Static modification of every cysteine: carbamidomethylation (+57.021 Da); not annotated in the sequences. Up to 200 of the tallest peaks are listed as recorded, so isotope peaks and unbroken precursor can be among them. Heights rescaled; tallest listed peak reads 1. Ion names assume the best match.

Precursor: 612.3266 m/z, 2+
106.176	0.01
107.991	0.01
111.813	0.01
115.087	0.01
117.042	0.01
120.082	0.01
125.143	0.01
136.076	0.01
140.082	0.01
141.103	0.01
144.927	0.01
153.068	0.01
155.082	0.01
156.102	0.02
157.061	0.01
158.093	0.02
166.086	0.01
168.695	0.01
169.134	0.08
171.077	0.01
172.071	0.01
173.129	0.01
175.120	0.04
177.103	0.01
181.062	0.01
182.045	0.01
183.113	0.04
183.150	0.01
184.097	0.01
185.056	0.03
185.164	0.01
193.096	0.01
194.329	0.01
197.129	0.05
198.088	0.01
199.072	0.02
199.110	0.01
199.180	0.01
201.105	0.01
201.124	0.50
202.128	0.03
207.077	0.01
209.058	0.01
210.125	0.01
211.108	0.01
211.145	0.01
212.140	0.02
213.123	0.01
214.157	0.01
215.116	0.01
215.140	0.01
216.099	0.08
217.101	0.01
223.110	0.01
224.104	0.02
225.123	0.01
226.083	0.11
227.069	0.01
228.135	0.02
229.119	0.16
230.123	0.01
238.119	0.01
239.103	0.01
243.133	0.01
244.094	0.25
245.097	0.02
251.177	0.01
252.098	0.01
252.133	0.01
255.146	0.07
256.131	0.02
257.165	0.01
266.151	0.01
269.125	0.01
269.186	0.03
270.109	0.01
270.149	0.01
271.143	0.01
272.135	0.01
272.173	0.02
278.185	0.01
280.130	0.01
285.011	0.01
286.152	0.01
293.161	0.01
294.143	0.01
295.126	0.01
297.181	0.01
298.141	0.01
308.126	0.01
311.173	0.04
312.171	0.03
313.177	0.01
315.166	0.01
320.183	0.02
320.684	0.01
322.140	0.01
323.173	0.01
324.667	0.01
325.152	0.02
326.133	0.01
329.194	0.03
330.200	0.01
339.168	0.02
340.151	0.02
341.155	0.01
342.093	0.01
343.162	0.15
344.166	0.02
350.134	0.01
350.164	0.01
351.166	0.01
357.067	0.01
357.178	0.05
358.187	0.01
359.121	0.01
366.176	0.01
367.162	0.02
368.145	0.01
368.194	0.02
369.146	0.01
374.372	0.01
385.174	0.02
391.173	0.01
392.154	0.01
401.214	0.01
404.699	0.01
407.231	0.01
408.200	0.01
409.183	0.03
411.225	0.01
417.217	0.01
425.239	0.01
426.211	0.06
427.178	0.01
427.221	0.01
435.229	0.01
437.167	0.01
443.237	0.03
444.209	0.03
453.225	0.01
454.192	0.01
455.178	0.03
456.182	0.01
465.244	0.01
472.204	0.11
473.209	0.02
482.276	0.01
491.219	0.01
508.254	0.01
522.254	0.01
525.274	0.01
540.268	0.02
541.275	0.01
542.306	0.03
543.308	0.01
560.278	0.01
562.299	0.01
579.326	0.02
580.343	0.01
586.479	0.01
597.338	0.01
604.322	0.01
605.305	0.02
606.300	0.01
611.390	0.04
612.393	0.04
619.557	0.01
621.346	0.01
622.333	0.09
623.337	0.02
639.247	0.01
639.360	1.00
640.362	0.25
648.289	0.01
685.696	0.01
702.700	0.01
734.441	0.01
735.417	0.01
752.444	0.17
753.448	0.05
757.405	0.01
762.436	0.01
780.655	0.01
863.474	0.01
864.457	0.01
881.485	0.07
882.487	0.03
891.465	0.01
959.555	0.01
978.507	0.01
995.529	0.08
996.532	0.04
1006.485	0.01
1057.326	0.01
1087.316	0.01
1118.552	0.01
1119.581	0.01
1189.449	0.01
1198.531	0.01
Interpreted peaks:
155.082	internal-GP
158.093	y1-NH3
169.134	internal-PV-CO
172.071	internal-NG
175.120	y1
183.150	internal-IP-CO
197.129	internal-PV
201.124	a2
202.128	a2 iso1
211.108	b2-H2O
211.145	internal-IP
215.140	internal-EI-CO
216.099	internal-NE-CO
217.101	internal-NE-CO iso1
225.123	internal-EI-H2O
226.083	internal-NE-H2O
228.135	internal-LN
229.119	b2
230.123	b2 iso1
243.133	internal-EI
244.094	internal-NE
245.097	internal-NE iso1
255.146	y2-NH3
269.125	internal-NGP
271.143	internal-VNG
272.173	y2
311.173	internal-PVN
312.171	y3-NH3
313.177	y3-NH3 iso1
315.166	a3
320.183	y6(2+)
320.684	y6(2+) iso1
325.152	b3-H2O
326.133	b3-NH3
329.194	y3
330.200	y3 iso1
339.168	internal-LNE-H2O
343.162	b3
344.166	b3 iso1
357.178	internal-LNE
368.194	internal-PVNG
426.211	y4-NH3
443.237	y4
444.209	a4
454.192	b4-H2O
455.178	b4-NH3
456.182	b4-NH3 iso1
465.244	internal-PVNGP
472.204	b4
473.209	b4 iso1
525.274	y5-NH3
542.306	y5
543.308	y5 iso1
622.333	y6-NH3
623.337	y6-NH3 iso1
639.360	y6
640.362	y6 iso1
735.417	y7-NH3
752.444	y7
753.448	y7 iso1
863.474	y8-H2O
864.457	y8-NH3
881.485	y8
882.487	y8 iso1
978.507	y9-NH3
995.529	y9
996.532	y9 iso1
Assignment: DLNEIPVNGPR
How sure: 0.99
PTMs: none | Formula: C52H86N16O18 | Mass error: +6.6 ppm | Backbone bonds with an ion: 9 of 10 | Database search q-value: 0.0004 | Source protein: Uncharacterized protein (MGAL_10B064201, A0A8B6GK39) | Neutral mass: 1222.639 Da

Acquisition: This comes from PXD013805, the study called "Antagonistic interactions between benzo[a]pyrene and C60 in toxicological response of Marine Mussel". This sample is of Mytilus galloprovincialis origin. Marine mussels were exposed for 3 days to benzo[a]pyrene, fullerene (nC60) or mixtures of benzo[a]pyrene with 1 mg/L nC60, against a DMSO vehicle control, to study the interaction of the two contaminants. Label-free shotgun proteomics of digestive gland tissue (3 pooled mussels per replicate) was used alongside DNA damage biomarkers and chemical uptake measurements. Recorded for this sample: material: digestive gland. Digested with trypsin. What were the spectra measured on? LTQ Orbitrap Velos.